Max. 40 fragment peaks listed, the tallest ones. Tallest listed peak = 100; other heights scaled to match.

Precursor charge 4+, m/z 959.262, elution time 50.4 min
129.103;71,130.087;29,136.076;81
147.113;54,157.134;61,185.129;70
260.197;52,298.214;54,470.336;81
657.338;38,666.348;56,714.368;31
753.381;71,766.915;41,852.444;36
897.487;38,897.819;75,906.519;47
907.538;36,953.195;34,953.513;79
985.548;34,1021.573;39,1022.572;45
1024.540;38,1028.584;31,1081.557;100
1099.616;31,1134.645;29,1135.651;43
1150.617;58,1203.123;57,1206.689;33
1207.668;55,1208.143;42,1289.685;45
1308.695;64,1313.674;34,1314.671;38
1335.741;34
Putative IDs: {"EATPEGMLVSAAIGDVPYKPGTVTLAALGATVSGADYIK": "60%", "other": "40%"}
Peak annotations:
129.103;71 [y1-H2O],130.087;29 [y1-NH3],136.076;81 [immonium Y]
147.113;54 [y1],157.134;61 [unassigned],185.129;70 [unassigned]
260.197;52 [y2],298.214;54 [unassigned],470.336;81 [unassigned]
657.338;38 [unassigned],666.348;56 [y6],714.368;31 [unassigned]
753.381;71 [y7],766.915;41 [y16-H2O 2+],852.444;36 [y8]
897.487;38 [unassigned],897.819;75 [unassigned],906.519;47 [unassigned]
907.538;36 [unassigned],953.195;34 [unassigned],953.513;79 [unassigned]
985.548;34 [unassigned],1021.573;39 [unassigned],1022.572;45 [unassigned]
1024.540;38 [y10],1028.584;31 [unassigned],1081.557;100 [y11]
1099.616;31 [unassigned],1134.645;29 [unassigned],1135.651;43 [unassigned]
1150.617;58 [unassigned],1203.123;57 [unassigned],1206.689;33 [unassigned]
1207.668;55 [unassigned],1208.143;42 [unassigned],1289.685;45 [unassigned]
1308.695;64 [unassigned],1313.674;34 [unassigned],1314.671;38 [unassigned]
1335.741;34 [unassigned]

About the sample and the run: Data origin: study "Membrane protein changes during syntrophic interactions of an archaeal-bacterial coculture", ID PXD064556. Species listed for the study: Nitratidesulfovibrio vulgaris str. Hildenborough and Methanococcus maripaludis S2. Conditions of this sample: treatment: monoculture; material: whole cells; medium: CCMA medium, anaerobic, 37 °C; time: stationary phase. The digesting enzyme was trypsin. Spectra from Orbitrap Exploris 480, fragmentation method HCD.